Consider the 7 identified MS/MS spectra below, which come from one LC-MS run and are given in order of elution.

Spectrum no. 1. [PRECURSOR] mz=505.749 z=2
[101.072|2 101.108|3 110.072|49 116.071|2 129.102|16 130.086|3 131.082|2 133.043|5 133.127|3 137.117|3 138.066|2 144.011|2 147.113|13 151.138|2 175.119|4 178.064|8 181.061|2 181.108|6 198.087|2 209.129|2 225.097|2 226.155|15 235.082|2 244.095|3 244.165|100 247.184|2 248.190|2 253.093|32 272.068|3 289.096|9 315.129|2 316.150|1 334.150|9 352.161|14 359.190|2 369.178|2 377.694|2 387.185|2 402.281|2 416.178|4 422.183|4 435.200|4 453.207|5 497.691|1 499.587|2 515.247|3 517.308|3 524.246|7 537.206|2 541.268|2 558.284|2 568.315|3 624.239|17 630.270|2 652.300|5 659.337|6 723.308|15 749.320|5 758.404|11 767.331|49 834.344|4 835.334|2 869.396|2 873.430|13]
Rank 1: HDVTAQDPK
Reliability: 99%
Annotated peaks: 101.07 imm. Q, 101.11 imm. K, 110.07 imm. H, 129.10 y1-H2O, 130.09 y1-NH3, 147.11 y1, 225.10 a2, 226.16 y2-H2O, 235.08 b2-H2O, 244.17 y2, 253.09 b2, 315.13 int. AQD, 316.15 int. DVT, 334.15 b3-H2O, 352.16 b3, 359.19 y3, 387.19 int. DVTA, 416.18 int. TAQD, 435.20 b4-H2O, 453.21 b4, 524.25 b5, 558.28 y5, 652.30 b6, 659.34 y6, 749.32 b7-H2O, 758.40 y7, 767.33 b7, 873.43 y8

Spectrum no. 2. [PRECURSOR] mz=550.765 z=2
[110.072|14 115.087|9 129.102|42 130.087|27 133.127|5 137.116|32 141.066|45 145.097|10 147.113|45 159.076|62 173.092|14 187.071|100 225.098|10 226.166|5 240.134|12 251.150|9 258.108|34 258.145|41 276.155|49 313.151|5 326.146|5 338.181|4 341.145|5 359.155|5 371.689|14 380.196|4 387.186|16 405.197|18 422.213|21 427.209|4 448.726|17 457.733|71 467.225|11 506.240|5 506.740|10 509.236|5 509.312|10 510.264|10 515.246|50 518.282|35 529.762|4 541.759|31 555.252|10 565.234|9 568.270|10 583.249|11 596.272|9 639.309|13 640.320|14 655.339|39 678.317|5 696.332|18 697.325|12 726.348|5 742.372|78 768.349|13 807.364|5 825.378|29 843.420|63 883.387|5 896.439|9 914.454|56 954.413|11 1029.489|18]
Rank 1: ADATSHLEEK
Reliability: 99%
Annotated peaks: 110.07 imm. H, 129.10 y1-H2O, 130.09 y1-NH3, 145.10 int. AT-CO, 147.11 y1, 159.08 a2, 173.09 int. AT, 187.07 b2, 225.10 int. SH, 251.15 int. HL, 258.11 b3, 258.15 y2-H2O, 276.16 y2, 326.15 int. TSH, 338.18 int. SHL, 341.15 b4-H2O, 359.16 b4, 371.69 y6(2+), 380.20 int. HLE, 387.19 y3-H2O, 405.20 y3, 422.21 y7(2+), 448.73 y8-H2O(2+), 457.73 y8(2+), 467.23 int. SHLE, 506.24 y9-H2O(2+), 509.24 int. HLEE, 515.25 y9(2+), 518.28 y4, 541.76 precursor-H2O(2+), 555.25 a6, 565.23 b6-H2O, 583.25 b6, 655.34 y5, 678.32 b7-H2O, 696.33 b7, 742.37 y6, 807.36 b8-H2O, 825.38 b8, 843.42 y7, 896.44 y8-H2O, 914.45 y8, 954.41 b9, 1029.49 y9

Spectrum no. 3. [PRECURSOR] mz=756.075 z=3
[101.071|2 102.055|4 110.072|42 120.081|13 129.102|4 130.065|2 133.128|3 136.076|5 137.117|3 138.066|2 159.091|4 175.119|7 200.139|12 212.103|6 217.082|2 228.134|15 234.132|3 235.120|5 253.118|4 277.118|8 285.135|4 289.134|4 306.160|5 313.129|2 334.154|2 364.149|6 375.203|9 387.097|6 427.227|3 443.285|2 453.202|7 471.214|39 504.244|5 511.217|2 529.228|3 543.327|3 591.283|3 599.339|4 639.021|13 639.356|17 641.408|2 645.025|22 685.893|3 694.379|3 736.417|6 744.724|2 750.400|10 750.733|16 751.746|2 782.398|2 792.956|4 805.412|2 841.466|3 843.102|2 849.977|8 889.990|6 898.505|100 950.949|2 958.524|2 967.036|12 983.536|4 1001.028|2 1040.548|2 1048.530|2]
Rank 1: WFHPNITGVEAENLLLTRGV
Reliability: 85%
Other candidates: other (15%)
Annotated peaks: 102.06 imm. E, 110.07 imm. H, 120.08 imm. F, 159.09 imm. W, 200.14 int. NI-CO, 212.10 int. PN, 228.13 int. NI, 235.12 int. HP, 285.14 int. FH, 306.16 a2, 334.15 b2, 443.29 y8(2+), 453.20 b3-H2O, 471.21 b3, 543.33 y10(2+), 591.28 b10(2+), 599.34 y11-NH3(2+), 641.41 y6-NH3, 645.03 y18(3+), 685.89 y13(2+), 736.42 y14(2+), 750.40 precursor-NH3(3+), 750.73 precursor-NH3(3+) iso1, 792.96 y15(2+), 841.47 y16-NH3(2+), 849.98 y16(2+), 889.99 y17-NH3(2+), 898.51 y17(2+), 958.52 y18-NH3(2+), 967.04 y18(2+), 1040.55 y19(2+)

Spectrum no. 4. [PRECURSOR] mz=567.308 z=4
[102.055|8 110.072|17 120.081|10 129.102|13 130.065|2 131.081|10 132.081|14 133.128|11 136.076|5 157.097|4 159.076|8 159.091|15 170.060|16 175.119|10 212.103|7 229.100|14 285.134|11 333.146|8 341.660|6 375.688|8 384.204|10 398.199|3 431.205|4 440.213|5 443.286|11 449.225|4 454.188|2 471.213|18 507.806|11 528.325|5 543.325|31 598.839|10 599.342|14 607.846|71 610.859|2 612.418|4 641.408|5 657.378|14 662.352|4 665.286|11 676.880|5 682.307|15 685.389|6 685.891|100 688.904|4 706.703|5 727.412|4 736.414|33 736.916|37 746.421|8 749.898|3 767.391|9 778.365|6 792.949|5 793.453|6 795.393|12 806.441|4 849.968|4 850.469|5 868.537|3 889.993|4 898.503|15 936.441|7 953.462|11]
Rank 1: WFHPNITGVEAENLLLTRGV
Reliability: 99%
Annotated peaks: 102.06 imm. E, 110.07 imm. H, 120.08 imm. F, 131.08 int. TG-CO, 157.10 y2-H2O, 159.08 int. TG, 159.09 imm. W, 212.10 int. PN, 285.13 int. FH, 333.15 b5-NH3(2+), 341.66 b5(2+), 398.20 b6(2+), 440.21 b7-NH3(2+), 443.29 y8(2+), 471.21 b3, 507.81 y9(2+), 543.33 y10(2+), 598.84 y11-H2O(2+), 599.34 y11-H2O(2+) iso1, 607.85 y11(2+), 641.41 y6-NH3, 657.38 y12(2+), 665.29 b5-NH3, 676.88 y13-H2O(2+), 682.31 b5, 685.89 y13(2+), 727.41 y14-H2O(2+), 736.41 y14(2+), 736.92 y14(2+) iso1, 778.37 b6-NH3, 792.95 y15(2+), 793.45 y15(2+) iso1, 795.39 b6, 849.97 y16(2+), 850.47 y16(2+) iso1, 868.54 y8-NH3, 889.99 y17-NH3(2+), 898.50 y17(2+), 936.44 b8-NH3, 953.46 b8

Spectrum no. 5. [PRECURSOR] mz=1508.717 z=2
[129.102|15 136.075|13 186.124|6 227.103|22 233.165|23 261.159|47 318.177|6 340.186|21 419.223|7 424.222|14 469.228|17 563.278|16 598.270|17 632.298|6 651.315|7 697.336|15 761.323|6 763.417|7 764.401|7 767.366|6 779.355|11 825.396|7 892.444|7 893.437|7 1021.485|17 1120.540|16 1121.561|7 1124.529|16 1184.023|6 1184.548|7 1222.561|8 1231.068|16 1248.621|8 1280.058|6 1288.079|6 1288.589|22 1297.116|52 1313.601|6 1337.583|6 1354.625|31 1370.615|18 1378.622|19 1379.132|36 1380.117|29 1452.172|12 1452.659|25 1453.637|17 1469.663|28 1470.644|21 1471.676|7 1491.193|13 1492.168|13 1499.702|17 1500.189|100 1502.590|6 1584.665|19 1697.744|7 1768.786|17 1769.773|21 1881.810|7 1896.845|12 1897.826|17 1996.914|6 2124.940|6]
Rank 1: IFYPEIEEVQALDDTERGSGGFGSTGKN
Reliability: 99%
Annotated peaks: 136.08 imm. Y, 186.12 int. GK, 227.10 int. PE, 233.17 a2, 261.16 b2, 318.18 y3, 340.19 int. PEI, 419.22 y4, 424.22 b3, 469.23 int. PEIE, 563.28 y6, 598.27 int. PEIEE, 632.30 b5-H2O, 697.34 int. PEIEEV, 763.42 b6, 767.37 y8, 892.44 b7, 1021.49 b8, 1120.54 b9, 1124.53 y12, 1248.62 b10, 1288.08 y25-H2O(2+), 1288.59 y25-NH3(2+), 1297.12 y25(2+), 1337.58 y14-NH3, 1354.63 y14, 1378.62 b26(2+), 1379.13 b26(2+) iso1, 1452.17 y27(2+), 1452.66 y15-NH3, 1469.66 y15, 1499.70 precursor-H2O(2+), 1500.19 precursor-NH3(2+), 1584.67 y16, 1697.74 y17, 1768.79 y18, 1896.85 y19, 2124.94 y21

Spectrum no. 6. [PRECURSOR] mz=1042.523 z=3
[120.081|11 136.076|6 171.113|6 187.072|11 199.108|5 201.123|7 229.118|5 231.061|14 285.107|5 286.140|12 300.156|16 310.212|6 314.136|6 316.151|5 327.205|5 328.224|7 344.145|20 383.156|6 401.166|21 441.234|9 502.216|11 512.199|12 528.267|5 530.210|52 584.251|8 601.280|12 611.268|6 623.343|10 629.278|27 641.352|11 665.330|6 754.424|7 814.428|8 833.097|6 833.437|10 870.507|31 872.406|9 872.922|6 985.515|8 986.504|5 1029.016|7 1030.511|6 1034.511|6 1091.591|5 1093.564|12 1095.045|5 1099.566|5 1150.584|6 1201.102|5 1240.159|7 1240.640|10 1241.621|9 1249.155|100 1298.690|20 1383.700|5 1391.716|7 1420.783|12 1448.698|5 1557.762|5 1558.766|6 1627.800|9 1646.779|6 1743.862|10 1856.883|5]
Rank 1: DDLGEVPTIESLIGESSGNLNDPNKEALAK
Reliability: 90%
Annotated peaks: 171.11 int. LG, 187.07 int. GE, 199.11 int. PT, 201.12 y2-NH3, 229.12 int. DL, 231.06 b2, 286.14 int. DLG, 300.16 int. LGE, 316.15 a3, 344.15 b3, 383.16 b4-H2O, 401.17 b4, 441.23 int. PTIE, 502.22 a5, 512.20 b5-H2O, 528.27 int. PTIES, 530.21 b5, 601.28 a6, 611.27 b6-H2O, 629.28 b6, 641.35 int. PTIESL, 870.51 y8, 985.52 y9, 1029.02 y20(2+), 1093.56 y21(2+), 1099.57 y10, 1240.16 y24-H2O(2+), 1240.64 y24-NH3(2+), 1249.16 y24(2+), 1298.69 y25(2+), 1383.70 y13, 1391.72 y27(2+), 1557.76 y15, 1558.77 y15 iso1, 1743.86 y17

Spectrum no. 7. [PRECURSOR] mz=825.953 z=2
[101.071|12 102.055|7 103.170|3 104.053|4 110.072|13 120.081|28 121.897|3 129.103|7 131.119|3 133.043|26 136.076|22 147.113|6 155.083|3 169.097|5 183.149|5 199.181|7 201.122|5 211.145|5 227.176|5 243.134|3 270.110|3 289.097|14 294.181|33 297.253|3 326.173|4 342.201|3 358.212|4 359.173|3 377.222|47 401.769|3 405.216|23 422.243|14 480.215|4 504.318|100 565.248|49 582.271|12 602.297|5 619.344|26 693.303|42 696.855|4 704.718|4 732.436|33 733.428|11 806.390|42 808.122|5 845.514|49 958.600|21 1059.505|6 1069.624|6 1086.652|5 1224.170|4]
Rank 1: RTFC[+57.0215]QLILDPIFK
Reliability: 99%
Annotated peaks: 101.07 imm. Q, 120.08 imm. F, 129.10 y1-H2O, 133.04 imm. C(cam), 147.11 y1, 183.15 int. PI-CO, 199.18 int. LI-CO, 211.15 int. PI, 227.18 int. LI, 289.10 int. C[+57.0215]Q, 294.18 y2, 326.17 int. LDP, 342.20 int. ILD, 358.21 int. PIF, 377.22 a3, 504.32 y4, 565.25 b4, 619.34 y5, 693.30 b5, 732.44 y6, 806.39 b6, 845.51 y7, 958.60 y8, 1069.62 y9-NH3, 1086.65 y9

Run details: The sample is from Homo sapiens. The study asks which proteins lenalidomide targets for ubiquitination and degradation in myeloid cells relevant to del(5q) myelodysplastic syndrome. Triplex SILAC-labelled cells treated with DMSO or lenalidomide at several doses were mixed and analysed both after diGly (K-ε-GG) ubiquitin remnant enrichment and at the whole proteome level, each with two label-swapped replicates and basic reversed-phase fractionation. Recorded for this sample: extract: whole proteome; method: triplex SILAC (light/medium/heavy), basic reversed-phase fractionation, Q Exactive; silac mix: light lenalidomide 1 uM, medium lenalidomide 10 uM, heavy DMSO; fraction: 04. The fragments were produced by HCD.